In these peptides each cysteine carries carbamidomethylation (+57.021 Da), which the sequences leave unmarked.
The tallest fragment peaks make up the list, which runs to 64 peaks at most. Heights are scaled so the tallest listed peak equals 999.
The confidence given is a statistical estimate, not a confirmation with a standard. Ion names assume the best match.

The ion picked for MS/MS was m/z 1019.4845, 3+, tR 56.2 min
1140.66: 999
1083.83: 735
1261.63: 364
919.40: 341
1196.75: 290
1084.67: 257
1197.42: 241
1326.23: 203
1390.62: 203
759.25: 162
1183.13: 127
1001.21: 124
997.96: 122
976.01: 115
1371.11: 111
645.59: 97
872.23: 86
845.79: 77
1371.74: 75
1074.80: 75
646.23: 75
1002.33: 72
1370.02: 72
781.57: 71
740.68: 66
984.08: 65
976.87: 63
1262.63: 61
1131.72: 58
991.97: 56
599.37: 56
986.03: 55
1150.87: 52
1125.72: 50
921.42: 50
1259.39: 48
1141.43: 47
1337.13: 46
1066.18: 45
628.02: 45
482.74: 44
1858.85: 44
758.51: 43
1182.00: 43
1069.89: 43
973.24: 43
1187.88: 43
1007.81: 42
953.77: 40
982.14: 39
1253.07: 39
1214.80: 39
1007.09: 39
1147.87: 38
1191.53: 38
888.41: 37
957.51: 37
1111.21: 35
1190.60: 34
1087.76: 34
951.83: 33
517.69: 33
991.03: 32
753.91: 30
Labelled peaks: 599.37 (y5) | 646.23 (b5-18) | 759.25 (b6-18) | 781.57 (y14^2+) | 872.23 (b7-18) | 919.40 (y16^2+) | 976.01 (y17^2+) | 1083.83 (y19^2+) | 1140.66 (y20^2+) | 1197.42 (y21^2+) | 1261.63 (y22^2+) | 1326.23 (y23^2+ or b23-18^2+) | 1371.74 (y12-18)
Suggested sequence: EM[Oxidation]EEELLDTLFETACSTALEENPKLK
How sure: 90%
Modified residues: oxidation on M2
Molecular formula: C130H210N30O50S2
Precursor error: +2.1 ppm
Bond coverage: 8 of 25
Observed mass: 3055.432 Da
Order not shown by the fragments: E1-E4, D8-T9, F11-E12, T13-E21, N22-K26

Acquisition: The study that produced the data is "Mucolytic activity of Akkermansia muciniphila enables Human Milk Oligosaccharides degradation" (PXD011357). The sample was taken from Akkermansia muciniphila ATCC BAA-835. The sample: strain: Muc T (ATCC BAA-835); material: cells; genotype: wild type; medium: basal medium with 0.5% purified mucin; time: 15 h. The sample was digested using trypsin. Spectra were recorded on LTQ Orbitrap using CID fragmentation. Fragment tolerance: 0.5 m/z.